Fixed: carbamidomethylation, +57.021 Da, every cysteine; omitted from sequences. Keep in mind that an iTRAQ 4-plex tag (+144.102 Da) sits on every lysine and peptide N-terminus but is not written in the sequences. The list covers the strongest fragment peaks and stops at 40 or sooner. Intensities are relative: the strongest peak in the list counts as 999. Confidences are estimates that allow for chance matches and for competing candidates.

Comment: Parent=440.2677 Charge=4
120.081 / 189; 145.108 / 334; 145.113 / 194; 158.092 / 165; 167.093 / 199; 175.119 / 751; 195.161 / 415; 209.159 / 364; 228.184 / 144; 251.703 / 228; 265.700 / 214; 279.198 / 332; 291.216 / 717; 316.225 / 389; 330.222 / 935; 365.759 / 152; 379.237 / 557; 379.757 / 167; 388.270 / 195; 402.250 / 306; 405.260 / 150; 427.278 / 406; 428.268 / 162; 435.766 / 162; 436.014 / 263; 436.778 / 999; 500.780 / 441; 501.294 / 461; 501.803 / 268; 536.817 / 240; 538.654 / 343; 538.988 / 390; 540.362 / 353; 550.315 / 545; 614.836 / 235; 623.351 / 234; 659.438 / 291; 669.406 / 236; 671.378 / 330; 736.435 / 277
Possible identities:
#1 KLEVNEAELLRR (confident, 99%)
Mods: only the fixed ones
Chemical formula: C71[13C]6H136N22[15N]2O22
Precursor error: +0.8 ppm
Explained intensity: 65%
Backbone bonds with an ion: 9 of 11
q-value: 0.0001
Measured neutral mass: 1757.042 Da
Residues the ladder does not order: L9-R11
Ion assignments:
120.081 / 189 unassigned; 145.108 / 334 tag ion; 145.113 / 194 unassigned; 158.092 / 165 y1-NH3+; 167.093 / 199 unassigned; 175.119 / 751 y1+; 195.161 / 415 unassigned; 209.159 / 364 b1++; 228.184 / 144 unassigned; 251.703 / 228 unassigned; 265.700 / 214 b2++; 279.198 / 332 y4++; 291.216 / 717 unassigned; 316.225 / 389 unassigned; 330.222 / 935 b3++; 365.759 / 152 unassigned; 379.237 / 557 y6++; 379.757 / 167 b4++; 388.270 / 195 unassigned; 402.250 / 306 unassigned; 405.260 / 150 unassigned; 427.278 / 406 y3-NH3+; 428.268 / 162 b5-NH3++; 435.766 / 162 parent-H2O++++; 436.014 / 263 parent-NH3++++; 436.778 / 999 b5++; 500.780 / 441 y8++; 501.294 / 461 b6++; 501.803 / 268 unassigned; 536.817 / 240 b7++; 538.654 / 343 unassigned; 538.988 / 390 unassigned; 540.362 / 353 y4-NH3+; 550.315 / 545 y9++; 614.836 / 235 y10++; 623.351 / 234 unassigned; 659.438 / 291 b3+; 669.406 / 236 y5-NH3+; 671.378 / 330 y11++; 736.435 / 277 unassigned

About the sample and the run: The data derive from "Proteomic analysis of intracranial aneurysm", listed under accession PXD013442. Sampled organism(s): Homo sapiens. Recorded for this sample: material: brain vessel tissue; groups in itraq mix: control and three intracranial aneurysm subgroups (pooled). Protein digestion was performed with trypsin. Mass spectrometer LTQ Orbitrap, fragmentation HCD.